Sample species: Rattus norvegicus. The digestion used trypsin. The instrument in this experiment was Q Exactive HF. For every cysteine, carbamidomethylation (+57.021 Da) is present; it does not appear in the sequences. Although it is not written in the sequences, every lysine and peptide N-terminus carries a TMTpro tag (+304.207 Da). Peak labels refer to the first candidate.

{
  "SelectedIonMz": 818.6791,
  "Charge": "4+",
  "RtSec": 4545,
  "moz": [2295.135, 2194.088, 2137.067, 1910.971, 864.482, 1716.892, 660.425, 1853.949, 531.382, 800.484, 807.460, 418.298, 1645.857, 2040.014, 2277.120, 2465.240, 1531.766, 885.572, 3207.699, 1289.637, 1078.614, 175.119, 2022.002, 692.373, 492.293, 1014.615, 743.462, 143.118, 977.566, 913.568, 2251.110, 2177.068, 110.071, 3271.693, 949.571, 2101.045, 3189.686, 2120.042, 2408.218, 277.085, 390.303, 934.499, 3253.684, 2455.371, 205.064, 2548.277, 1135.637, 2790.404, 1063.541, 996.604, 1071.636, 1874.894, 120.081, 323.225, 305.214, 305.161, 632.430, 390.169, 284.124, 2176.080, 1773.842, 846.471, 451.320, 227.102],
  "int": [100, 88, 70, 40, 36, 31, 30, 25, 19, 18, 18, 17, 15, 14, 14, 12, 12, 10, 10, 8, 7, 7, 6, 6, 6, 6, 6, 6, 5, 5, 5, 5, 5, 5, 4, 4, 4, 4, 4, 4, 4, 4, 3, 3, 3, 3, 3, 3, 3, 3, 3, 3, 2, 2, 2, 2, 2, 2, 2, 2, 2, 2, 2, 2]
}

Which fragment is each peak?
y1 at 175.12 | y4 at 492.29 | y6 at 692.37 | y8 at 934.50 | y9 at 1063.54 | y11 at 1289.64 | y14 at 1645.86 | y15 at 1716.89 | y16 at 1853.95 | y17 at 1910.97 | y18 at 2040.01 | y19 at 2137.07 | y20 at 2194.09 | y21 at 2295.14 | y22 at 2408.22 | y23 at 2465.24 | b1 at 418.30 | b2 at 531.38 | b3 at 660.43 | b4 at 807.46 | b5 at 864.48 | b6 at 977.57 | b7 at 1078.61 | b8 at 1135.64 | y2-NH3 at 305.16 | y18-H2O at 2022.00 | y19-NH3 at 2120.04 | y20-H2O at 2176.08 | y20-NH3 at 2177.07 | y21-H2O at 2277.12 | y24-CH4SO at 2548.28 | y26-CH4SO at 2790.40 | b4-CH4SO at 743.46 | b5-CH4SO at 800.48 | b5-H2O at 846.47 | b6-CH4SO at 913.57 | b7-CH4SO at 1014.62 | b8-CH4SO at 1071.64 | a1 at 390.30 | a3 at 632.43 | a6 at 949.57 | precursor at 3271.69 | M(ox)G internal at 205.06 | PE internal at 227.10 | EM(ox) internal at 277.09 | GPE internal at 284.12 | LEM(ox) internal at 390.17 | immonium H at 110.07 | immonium F at 120.08 | intact tag at 305.21

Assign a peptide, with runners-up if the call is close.
ILEM(ox)GITGPEGHALSRPEELEAEAVFR
Confidence: near certain, 99%
Lower-ranked matches: n/a

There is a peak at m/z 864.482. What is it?
The identity of the m/z 864.482 peak is b5: the first 5 residues (ILEMG), charge 1+.

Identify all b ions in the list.
b1, b2, b3, b4, b5, b6, b7 and b8.

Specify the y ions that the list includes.
y1, y4, y6, y8, y9, y11, y14, y15, y16, y17, y18, y19, y20, y21, y22 and y23.

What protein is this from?
Dihydropyrimidinase-related protein 1 (Crmp1, Q62950), residues 212 to 238.